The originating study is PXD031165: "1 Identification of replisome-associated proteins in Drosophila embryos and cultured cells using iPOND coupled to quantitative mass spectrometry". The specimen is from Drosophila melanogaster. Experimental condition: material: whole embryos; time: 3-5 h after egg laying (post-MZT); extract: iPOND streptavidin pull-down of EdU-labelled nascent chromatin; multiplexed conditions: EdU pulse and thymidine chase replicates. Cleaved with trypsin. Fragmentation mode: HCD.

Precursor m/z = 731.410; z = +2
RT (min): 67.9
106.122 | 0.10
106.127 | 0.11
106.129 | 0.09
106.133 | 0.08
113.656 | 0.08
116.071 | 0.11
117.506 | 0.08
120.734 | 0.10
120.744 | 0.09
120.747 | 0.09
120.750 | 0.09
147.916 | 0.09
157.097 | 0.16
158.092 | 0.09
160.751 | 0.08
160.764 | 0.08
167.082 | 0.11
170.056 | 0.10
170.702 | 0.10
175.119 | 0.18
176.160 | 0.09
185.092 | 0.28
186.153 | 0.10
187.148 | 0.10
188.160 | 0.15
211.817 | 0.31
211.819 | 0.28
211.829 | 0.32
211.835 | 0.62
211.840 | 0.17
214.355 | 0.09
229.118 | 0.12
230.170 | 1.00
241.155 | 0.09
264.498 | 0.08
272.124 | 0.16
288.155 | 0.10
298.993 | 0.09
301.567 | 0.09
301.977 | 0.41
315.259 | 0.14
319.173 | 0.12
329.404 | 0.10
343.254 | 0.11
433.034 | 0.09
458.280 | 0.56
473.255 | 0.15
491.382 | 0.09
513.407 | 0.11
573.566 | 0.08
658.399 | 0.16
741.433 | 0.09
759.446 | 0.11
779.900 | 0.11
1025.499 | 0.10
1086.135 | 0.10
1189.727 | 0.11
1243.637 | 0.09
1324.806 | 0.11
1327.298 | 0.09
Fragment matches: 175.119: y1 | 319.173: y3 | 343.254: b1 | 458.280: b2 | 658.399: b4 | 759.446: b5 | 158.092: y1-17 | 741.433: b5-18 | 315.259: a1 | 230.170: whole tag
ID: [+229.1629]-IDVTTSPSLSGR (prob. 99%)
Modified residues: a TMT 6/10/11-plex tag on the N-terminus
Theoretical neutral mass: 1460.8038 Da
Bond coverage: 6 of 11
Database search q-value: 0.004
Protein's organism: Drosophila melanogaster
Observed mass: 1460.805 Da
Residues whose order the peaks leave open: V3-T4, S6-L9, S10-G11